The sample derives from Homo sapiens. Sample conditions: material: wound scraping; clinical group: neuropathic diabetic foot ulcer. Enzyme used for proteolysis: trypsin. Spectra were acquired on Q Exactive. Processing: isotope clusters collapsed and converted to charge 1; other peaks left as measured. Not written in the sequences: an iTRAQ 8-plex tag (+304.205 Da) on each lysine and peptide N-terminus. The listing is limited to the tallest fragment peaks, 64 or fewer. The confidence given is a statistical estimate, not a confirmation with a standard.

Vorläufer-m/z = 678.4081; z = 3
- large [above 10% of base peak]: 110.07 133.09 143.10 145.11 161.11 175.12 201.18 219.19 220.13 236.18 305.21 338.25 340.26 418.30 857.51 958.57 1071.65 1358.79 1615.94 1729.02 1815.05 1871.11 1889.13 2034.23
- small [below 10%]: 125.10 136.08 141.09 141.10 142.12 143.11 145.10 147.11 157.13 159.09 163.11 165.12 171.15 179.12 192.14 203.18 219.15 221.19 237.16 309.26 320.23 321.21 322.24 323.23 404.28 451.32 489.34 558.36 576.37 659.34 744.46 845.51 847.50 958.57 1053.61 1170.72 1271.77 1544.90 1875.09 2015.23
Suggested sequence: LASVSTVLTSKYR
P(correct): 0.99
Other contenders: -
Mods: only the fixed ones
Mass error: -5.8 ppm
Bond coverage: 10 of 12
Species: Homo sapiens
Cleavage: one end was not made by the enzyme
Order taken from the database: S10-Y12
Ion assignments: [(418.30, "b1"), (1071.65, "y6"), (1358.79, "y9"), (1615.94, "y12"), (958.57, "y5"), (305.21, "cleaved tag"), (857.51, "y4"), (175.12, "y1"), (845.51, "b6-18"), (136.08, "imm. Y"), (489.34, "b2"), (1544.90, "y11"), (576.37, "b3"), (1170.72, "y7"), (744.46, "b5-18"), (558.36, "b3-18"), (1271.77, "y8")]